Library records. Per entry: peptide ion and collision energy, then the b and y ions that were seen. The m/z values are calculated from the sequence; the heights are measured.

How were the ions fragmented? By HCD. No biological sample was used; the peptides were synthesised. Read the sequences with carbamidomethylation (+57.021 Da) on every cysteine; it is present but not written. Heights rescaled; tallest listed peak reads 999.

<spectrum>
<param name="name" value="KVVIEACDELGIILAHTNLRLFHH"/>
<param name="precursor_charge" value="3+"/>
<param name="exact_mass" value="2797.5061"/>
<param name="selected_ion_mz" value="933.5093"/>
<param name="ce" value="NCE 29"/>
<mz_values>156.077 228.171 293.136 327.239 440.323 569.366 587.815 623.334 664.350 679.876 736.418 821.470 915.460 942.534 1000.047 1037.564 1080.063 1115.581 1174.623 1180.102 1236.644 1245.660 1253.696 1286.179 1322.226 1327.693 1335.713</mz_values>
<intensity_values>999 104 71 197 154 133 149 86 61 98 89 147 127 146 92 148 264 540 168 492 373 74 122 399 132 63 80</intensity_values>
<assignment>"y1" "b2" "y2" "b3" "b4" "b5" "y9++" "y10++" "b12++" "y11++" "y12++" "y14++" "b8" "y16++" "y17++" "y8" "y18++" "y19++" "y9" "y20++" "y21++" "y10" "b22++" "y22++" "b23++" "b12" "y23++"</assignment>
</spectrum>

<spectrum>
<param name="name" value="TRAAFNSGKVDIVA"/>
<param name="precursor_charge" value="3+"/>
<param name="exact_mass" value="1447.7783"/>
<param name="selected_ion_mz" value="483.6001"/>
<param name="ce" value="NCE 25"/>
<mz_values>189.123 400.230 467.249 516.783 547.299 574.296 630.838 661.342 680.373 701.419 748.374 788.451 805.395 933.490 1032.558</mz_values>
<intensity_values>84 51 25 109 79 505 999 84 150 13 59 16 60 27 17</intensity_values>
<assignment>"y2" "b4" "b9++" "b10++" "b5" "b11++" "b12++" "b6" "b13++" "y7" "b7" "y8" "b8" "b9" "b10"</assignment>
</spectrum>

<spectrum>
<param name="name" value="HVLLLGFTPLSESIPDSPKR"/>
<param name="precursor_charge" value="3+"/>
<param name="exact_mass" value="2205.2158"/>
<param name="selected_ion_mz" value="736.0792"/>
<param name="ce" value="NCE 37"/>
<mz_values>175.119 237.135 303.214 350.193 350.219 400.267 441.266 463.303 487.299 576.387 602.326 633.408 699.378 780.477 812.462 881.524 899.495 1028.537 1091.661 1115.569 1228.653 1325.706</mz_values>
<intensity_values>192 273 22 97 108 89 58 239 724 206 95 235 999 160 79 322 219 138 40 216 84 217</intensity_values>
<assignment>"y1" "b2" "y2" "y6++" "b3" "y3" "b8++" "b4" "y4" "b5" "y5" "b6" "y6" "b7" "y7" "b8" "y8" "y9" "b10" "y10" "y11" "y12"</assignment>
</spectrum>

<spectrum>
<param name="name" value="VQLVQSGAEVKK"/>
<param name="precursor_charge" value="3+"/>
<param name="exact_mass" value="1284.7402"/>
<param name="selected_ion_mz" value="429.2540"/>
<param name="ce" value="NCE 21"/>
<mz_values>147.113 228.134 275.208 316.192 341.218 359.708 374.276 423.738 440.287 473.272 503.319 529.814 568.345 574.356 593.843 631.377 718.409 846.468 945.536</mz_values>
<intensity_values>25 302 18 22 67 34 19 98 43 165 22 999 11 33 285 45 90 59 13</intensity_values>
<assignment>"y1" "b2" "y2" "y6++" "b3" "y7++" "y3" "y8++" "b4" "y9++" "y4" "y10++" "b5" "y5" "y11++" "y6" "y7" "y8" "y9"</assignment>
</spectrum>

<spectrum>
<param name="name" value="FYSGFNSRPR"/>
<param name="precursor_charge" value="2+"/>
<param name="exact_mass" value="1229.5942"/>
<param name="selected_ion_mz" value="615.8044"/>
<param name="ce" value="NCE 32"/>
<mz_values>175.119 272.172 311.139 398.171 460.738 542.270 833.438 920.470 959.437 1056.490</mz_values>
<intensity_values>621 792 681 381 819 860 243 999 382 184</intensity_values>
<assignment>"y1" "y2" "b2" "b3" "y8++" "y9++" "y7" "y8" "b8" "b9"</assignment>
</spectrum>

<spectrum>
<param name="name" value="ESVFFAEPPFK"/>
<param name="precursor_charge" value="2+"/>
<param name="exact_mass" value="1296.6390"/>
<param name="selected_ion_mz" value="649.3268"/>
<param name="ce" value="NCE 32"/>
<mz_values>147.113 217.082 294.181 316.150 391.234 463.219 488.287 491.755 610.287 617.329 681.324 688.366 835.435 982.503 1081.572 1168.604</mz_values>
<intensity_values>18 101 21 75 87 17 999 5 1 69 2 226 285 173 19 3</intensity_values>
<assignment>"y1" "b2" "y2" "b3" "y3" "b4" "y4" "y8++" "b5" "y5" "b6" "y6" "y7" "y8" "y9" "y10"</assignment>
</spectrum>

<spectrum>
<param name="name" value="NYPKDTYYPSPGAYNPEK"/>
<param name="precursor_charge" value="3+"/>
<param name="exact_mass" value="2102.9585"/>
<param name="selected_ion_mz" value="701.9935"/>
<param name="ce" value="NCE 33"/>
<mz_values>147.113 244.129 276.155 278.114 361.179 373.208 375.166 438.217 481.733 487.251 530.259 611.791 615.277 618.288 650.314 692.314 693.322 719.336 721.352 778.373 866.386 875.426 882.399 913.933 962.458 1045.463 1059.510 1222.574 1229.547</mz_values>
<intensity_values>122 20 32 131 34 368 63 815 33 147 80 17 18 22 127 13 45 122 125 424 25 999 272 20 245 143 388 31 23</intensity_values>
<assignment>"y1" "y4++" "y2" "b2" "y6++" "y3" "b3" "y8++" "y9++" "y4" "y10++" "y11++" "b10++" "b5" "y5" "b12++" "y12++" "b6" "y6" "y7" "b15++" "y8" "b7" "y16++" "y9" "b8" "y10" "y11" "b10"</assignment>
</spectrum>

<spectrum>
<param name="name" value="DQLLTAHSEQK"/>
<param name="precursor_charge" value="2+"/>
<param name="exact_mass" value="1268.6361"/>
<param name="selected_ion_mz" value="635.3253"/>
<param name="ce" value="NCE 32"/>
<mz_values>147.113 244.093 275.171 357.177 400.698 404.214 457.241 470.261 491.246 513.783 571.309 577.812 628.305 642.346 699.342 779.405 800.390 866.437 913.474 995.479 1026.558 1123.538</mz_values>
<intensity_values>69 999 49 375 30 38 34 29 159 68 20 24 195 29 173 31 459 14 384 33 197 27</intensity_values>
<assignment>"y1" "b2" "y2" "b3" "y7++" "y3" "y8++" "b4" "y4" "y9++" "b5" "y10++" "y5" "b6" "y6" "b7" "y7" "b8" "y8" "b9" "y9" "b10"</assignment>
</spectrum>

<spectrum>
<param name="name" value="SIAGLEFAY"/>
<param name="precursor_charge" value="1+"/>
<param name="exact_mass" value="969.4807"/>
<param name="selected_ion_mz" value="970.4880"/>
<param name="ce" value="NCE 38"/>
<mz_values>182.081 201.123 253.118 272.160 329.182 442.266 571.309</mz_values>
<intensity_values>333 942 296 438 999 118 68</intensity_values>
<assignment>"y1" "b2" "y2" "b3" "b4" "b5" "b6"</assignment>
</spectrum>

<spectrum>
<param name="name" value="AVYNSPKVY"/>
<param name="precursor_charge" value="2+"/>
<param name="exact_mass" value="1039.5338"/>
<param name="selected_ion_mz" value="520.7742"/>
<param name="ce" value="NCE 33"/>
<mz_values>171.113 182.081 281.150 334.176 409.245 435.721 448.219 506.297 535.251 593.329 632.304 707.372 760.399 859.467 870.436 969.504</mz_values>
<intensity_values>711 552 104 80 212 60 15 999 81 586 10 515 46 103 850 24</intensity_values>
<assignment>"b2" "y1" "y2" "b3" "y3" "y7++" "b4" "y4" "b5" "y5" "b6" "y6" "b7" "b8" "y7" "y8"</assignment>
</spectrum>

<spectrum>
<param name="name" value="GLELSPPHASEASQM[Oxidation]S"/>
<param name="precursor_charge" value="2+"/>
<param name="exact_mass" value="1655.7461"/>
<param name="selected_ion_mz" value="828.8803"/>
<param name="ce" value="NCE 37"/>
<mz_values>171.113 253.085 300.155 381.144 413.239 468.176 500.271 597.324 776.359 826.325 831.436 902.473 963.384 989.505 1060.436 1118.548 1157.489 1189.585 1244.521 1276.617 1404.675</mz_values>
<intensity_values>999 568 675 48 69 30 84 20 78 18 55 97 84 40 52 86 137 54 59 52 23</intensity_values>
<assignment>"b2" "y2" "b3" "y3" "b4" "y4" "b5" "b6" "b15++" "y8" "b8" "b9" "y9" "b10" "y10" "b11" "y11" "b12" "y12" "b13" "b14"</assignment>
</spectrum>